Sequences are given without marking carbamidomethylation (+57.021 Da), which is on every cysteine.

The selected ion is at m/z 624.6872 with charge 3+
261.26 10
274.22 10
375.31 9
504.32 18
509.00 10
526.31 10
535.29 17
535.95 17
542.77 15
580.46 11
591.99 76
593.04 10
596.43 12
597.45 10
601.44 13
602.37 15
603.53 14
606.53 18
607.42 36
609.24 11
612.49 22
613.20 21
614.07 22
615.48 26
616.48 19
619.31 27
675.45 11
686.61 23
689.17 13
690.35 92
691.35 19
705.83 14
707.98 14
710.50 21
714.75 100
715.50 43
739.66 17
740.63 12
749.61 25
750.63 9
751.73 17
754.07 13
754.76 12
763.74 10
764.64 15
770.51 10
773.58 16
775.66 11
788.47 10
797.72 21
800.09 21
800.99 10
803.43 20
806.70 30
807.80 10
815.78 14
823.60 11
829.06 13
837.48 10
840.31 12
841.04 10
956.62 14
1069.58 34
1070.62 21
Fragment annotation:
261.26 → b2
274.22 → y2
375.31 → y3
504.32 → y4
535.29 → b10^2+
542.77 → y10^2+
591.99 → b11^2+
619.31 → y5
675.45 → b6
690.35 → y6
691.35 → y6 iso1
714.75 → y13^2+
749.61 → b14^2+
788.47 → b7
800.09 → b15^2+
803.43 → y7
806.70 → y15^2+
956.62 → b9
1069.58 → b10
1070.62 → b10 iso1
Best hit: LFIATELPALIADETVR [very strong, 99%]
Mods: none; Elemental formula: C86H142N20O26; Calculated monoisotopic mass: 1871.0404 Da; Error: -0.3 ppm; Intensity explained: 46%; Cleavages seen: 11 of 16; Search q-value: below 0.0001; From protein: Mitochondria-eating protein C-terminal domain-containing protein (CGI_10002917, K1QK25); Location: 1121-1137; Order taken from the database: L1-F2, I3-A4, T5-E6, P8-A9, V16-R17

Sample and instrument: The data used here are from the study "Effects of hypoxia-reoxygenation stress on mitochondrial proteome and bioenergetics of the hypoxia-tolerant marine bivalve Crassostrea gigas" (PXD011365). Species of origin: Magallana gigas. Recorded for this sample: material: gill mitochondria; extract: phosphoprotein-enriched mitochondrial proteins. Digestion was done with trypsin. Fragments were measured at unit resolution, so match them within 0.5 m/z.